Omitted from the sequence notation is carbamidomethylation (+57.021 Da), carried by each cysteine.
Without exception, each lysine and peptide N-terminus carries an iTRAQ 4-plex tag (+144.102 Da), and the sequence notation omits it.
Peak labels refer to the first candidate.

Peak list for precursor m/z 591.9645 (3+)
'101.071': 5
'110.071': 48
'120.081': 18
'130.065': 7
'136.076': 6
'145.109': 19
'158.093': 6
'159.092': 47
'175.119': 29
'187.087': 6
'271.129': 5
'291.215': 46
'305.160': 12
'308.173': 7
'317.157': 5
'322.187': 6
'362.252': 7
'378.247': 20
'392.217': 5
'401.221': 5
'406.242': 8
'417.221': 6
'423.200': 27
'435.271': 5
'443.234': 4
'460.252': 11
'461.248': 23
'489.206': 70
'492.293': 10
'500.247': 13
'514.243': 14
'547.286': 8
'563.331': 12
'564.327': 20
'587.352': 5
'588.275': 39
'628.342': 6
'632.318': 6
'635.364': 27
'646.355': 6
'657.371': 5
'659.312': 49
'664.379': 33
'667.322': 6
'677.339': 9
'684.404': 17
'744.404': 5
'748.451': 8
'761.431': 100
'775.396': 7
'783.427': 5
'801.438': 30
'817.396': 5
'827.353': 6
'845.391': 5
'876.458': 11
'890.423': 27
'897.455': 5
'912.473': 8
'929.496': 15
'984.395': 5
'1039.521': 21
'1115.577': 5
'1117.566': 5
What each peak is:
y1 +R 175.119
y2 +F 322.187
y3 +L 435.271
y4 +Q 563.331
y5 +T 664.379
y6 +H 801.438
y6^2 401.221
y7 +Q 929.496
y8 +W 1115.577
b2 +GD 317.157
b4 +GD 489.206
b5 +V 588.275
b6 +A 659.312
b7 +W 845.391
y1-NH3 158.093
y2-NH3 305.160
y6-H2O 783.427
y6-H2O^2 392.217
y7-NH3 912.473
a7 817.396
Q immonium 101.071
H immonium 110.071
F immonium 120.081
W immonium 159.092
tag ion 145.109
Peptide matches:
1. GDGDVAWQHTQLFR (prob. 0.99)
Modified residues: only the fixed ones
Calculated mass: 1772.8716 Da
Mass error: +0.0 ppm
Matched intensity: 48%
Bond coverage: 11 of 13
Organism: Mus musculus

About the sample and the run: Sample from Mus musculus. Sample details: material: sperm; itraq mix: Cmtm4 knockout and wild type. Peptides were produced with trypsin as the protease. The experiment used Q Exactive as its mass spectrometer.